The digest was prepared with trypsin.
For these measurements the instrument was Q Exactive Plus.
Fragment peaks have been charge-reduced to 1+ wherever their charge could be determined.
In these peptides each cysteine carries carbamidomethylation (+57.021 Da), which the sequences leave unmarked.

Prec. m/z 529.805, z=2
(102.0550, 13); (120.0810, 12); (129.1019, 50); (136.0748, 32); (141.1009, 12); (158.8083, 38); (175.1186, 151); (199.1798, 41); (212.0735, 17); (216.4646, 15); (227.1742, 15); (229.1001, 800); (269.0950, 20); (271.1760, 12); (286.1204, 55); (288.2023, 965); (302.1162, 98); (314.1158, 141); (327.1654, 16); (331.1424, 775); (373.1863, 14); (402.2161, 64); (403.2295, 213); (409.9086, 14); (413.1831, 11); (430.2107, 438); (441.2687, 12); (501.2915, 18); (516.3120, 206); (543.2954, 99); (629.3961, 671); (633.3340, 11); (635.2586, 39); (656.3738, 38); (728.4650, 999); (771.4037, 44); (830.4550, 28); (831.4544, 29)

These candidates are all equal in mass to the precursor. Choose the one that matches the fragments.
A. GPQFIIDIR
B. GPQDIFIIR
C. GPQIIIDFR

The answer is A.

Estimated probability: 0.99
Fragment matches: [(120.08, "F immonium"), (175.12, "y1"), (199.18, "int. II-28"), (227.17, "int. II"), (271.18, "y2-17"), (288.20, "y2"), (373.19, "int. PQF"), (402.22, "a4"), (403.23, "y3"), (413.18, "b4-17"), (430.21, "b4"), (501.29, "y8(2+)"), (516.31, "y4"), (543.30, "b5"), (629.40, "y5"), (656.37, "b6"), (771.40, "b7")]